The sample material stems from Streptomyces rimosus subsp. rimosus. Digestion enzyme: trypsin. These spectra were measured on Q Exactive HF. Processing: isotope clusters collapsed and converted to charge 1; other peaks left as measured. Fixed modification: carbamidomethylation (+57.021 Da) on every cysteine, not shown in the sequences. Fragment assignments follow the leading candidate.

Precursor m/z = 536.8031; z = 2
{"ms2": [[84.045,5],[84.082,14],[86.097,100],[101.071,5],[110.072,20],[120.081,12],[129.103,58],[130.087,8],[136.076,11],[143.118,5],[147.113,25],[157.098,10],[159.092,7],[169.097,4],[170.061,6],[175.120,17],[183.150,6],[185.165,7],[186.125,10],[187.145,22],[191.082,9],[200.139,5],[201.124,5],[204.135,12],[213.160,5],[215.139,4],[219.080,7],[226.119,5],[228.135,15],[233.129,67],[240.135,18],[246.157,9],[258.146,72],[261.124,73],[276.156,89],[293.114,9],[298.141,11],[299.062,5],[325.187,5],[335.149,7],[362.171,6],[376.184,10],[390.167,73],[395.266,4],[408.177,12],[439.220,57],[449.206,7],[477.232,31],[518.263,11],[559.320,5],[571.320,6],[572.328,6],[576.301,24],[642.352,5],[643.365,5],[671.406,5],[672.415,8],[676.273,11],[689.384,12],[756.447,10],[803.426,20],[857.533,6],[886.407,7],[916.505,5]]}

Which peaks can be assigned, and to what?
147.113: y1, 204.135: y2, 376.184: y4, 477.232: y5, 576.301: y6, 689.384: y7, 803.426: y8, 916.505: y9, 157.098: b2, 130.087: y1-NH3, 186.125: y2-H2O, 129.103: a2, 240.135: VTG-H2O internal, 258.146: VTG internal, 84.082: K-NH3 immonium, 86.097: L/I immonium

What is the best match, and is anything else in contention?
GVINLVTGDGK
Reliability: firm

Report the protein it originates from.
L-glutamate gamma-semialdehyde dehydrogenase (rocA1, A0ABY3YXV7), residues 237 to 247.

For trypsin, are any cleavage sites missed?
The peptide contains none.